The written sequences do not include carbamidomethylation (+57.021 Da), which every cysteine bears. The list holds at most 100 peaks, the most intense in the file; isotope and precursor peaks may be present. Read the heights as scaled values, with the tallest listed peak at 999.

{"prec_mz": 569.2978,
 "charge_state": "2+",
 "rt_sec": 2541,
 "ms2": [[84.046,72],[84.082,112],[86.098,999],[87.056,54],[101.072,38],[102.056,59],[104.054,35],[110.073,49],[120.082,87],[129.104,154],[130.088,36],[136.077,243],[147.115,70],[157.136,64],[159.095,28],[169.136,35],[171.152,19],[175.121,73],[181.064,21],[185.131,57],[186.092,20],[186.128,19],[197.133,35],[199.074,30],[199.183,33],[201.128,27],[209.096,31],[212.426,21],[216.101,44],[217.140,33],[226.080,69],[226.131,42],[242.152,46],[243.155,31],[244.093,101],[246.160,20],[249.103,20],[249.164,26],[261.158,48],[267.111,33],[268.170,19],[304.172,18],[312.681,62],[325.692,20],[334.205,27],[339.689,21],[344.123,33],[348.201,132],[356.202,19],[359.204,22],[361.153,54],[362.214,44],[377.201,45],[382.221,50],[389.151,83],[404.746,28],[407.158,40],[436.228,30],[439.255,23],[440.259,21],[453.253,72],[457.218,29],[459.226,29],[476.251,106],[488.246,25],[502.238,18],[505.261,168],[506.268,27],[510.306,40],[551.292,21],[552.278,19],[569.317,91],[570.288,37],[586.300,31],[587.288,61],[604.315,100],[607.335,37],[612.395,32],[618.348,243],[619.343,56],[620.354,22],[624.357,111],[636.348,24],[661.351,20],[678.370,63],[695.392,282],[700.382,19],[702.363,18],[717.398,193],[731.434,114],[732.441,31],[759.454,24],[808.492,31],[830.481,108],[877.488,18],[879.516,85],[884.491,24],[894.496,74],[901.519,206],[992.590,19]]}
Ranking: {"ENYLIQMAR": "almost certain"}
Modified residues: none; Formula: C49H80N14O15S; Precursor mass error: +14.2 ppm; Backbone bonds with an ion: 7 of 8; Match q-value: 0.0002; Species: Homo sapiens; Specificity: one end was not made by the enzyme; Residues whose order the peaks leave open: E1-N2
Interpreted peaks:
y1: 175.121
y2: 246.160
y3: 377.201
y4: 505.261
y5: 618.348
y6: 731.434
y7: 894.496
b2: 244.093
b3: 407.158
b3-H2O: 389.151
b4-H2O: 502.238
a1: 102.056
a2: 216.101
immonium E-H2O: 84.046
immonium L/I: 86.098
immonium N: 87.056
immonium Q: 101.072
immonium M: 104.054
immonium Y: 136.077
y4 M+1: 506.268
y6 M+1: 732.441

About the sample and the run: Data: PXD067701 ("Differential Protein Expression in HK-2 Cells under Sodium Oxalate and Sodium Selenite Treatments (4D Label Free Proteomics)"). Source species: Homo sapiens. Conditions of this sample: strain: HK-2; material: cells; treatment: sodium oxalate. Enzymatic digestion was performed using trypsin. Instrument: Q Exactive; fragmentation: HCD.